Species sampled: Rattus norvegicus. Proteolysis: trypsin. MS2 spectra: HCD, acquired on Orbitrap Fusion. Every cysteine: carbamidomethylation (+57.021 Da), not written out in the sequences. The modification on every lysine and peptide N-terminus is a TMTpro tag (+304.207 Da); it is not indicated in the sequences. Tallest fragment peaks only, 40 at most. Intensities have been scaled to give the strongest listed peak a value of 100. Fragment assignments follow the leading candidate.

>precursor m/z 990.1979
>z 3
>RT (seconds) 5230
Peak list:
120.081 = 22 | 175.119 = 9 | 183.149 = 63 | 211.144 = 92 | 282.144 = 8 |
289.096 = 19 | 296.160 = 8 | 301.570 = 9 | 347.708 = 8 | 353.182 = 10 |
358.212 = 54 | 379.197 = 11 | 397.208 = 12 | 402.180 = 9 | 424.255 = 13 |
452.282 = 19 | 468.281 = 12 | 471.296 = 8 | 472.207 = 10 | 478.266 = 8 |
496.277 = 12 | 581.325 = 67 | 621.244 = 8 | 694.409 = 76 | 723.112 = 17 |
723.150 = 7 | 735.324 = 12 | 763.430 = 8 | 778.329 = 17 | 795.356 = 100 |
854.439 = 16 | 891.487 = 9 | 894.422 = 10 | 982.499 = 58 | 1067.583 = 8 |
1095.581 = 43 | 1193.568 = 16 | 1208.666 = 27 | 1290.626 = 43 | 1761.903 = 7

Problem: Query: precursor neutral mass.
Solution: 2967.572 Da, obtained as 3 × (m/z − 1.00728).

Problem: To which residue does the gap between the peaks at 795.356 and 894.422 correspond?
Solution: For a gap of 99.066, the match is valine (V), with residue mass 99.068.

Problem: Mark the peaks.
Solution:
- immonium F, 120.081
- y1, 175.119
- int. LP-28, 183.149
- int. LP, 211.144
- int. CQ, 289.096
- int. PPT, 296.160
- int. PLF, 358.212
- int. PPTT, 397.208
- int. LCQ, 402.180
- b1, 452.282
- int. LPLF, 471.296
- y3, 472.207
- int. PPTTV, 496.277
- b2, 581.325
- int. PPECH, 621.244
- b3, 694.409
- y6-17, 778.329
- y6, 795.356
- b4, 854.439
- y7, 894.422
- b5, 982.499
- a6, 1067.583
- b6, 1095.581
- y10, 1193.568
- b7, 1208.666
- y11, 1290.626

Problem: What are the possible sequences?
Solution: FELCQLLPLFLPPTTVPPECHR (99%)

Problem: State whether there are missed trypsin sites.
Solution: No, none.

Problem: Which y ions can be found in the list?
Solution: y1, y3, y6, y7, y10 and y11.

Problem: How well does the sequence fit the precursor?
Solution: The error is +1.5 ppm relative to the theoretical m/z of 990.1965.

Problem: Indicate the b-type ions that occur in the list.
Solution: b1, b2, b3, b4, b5, b6 and b7.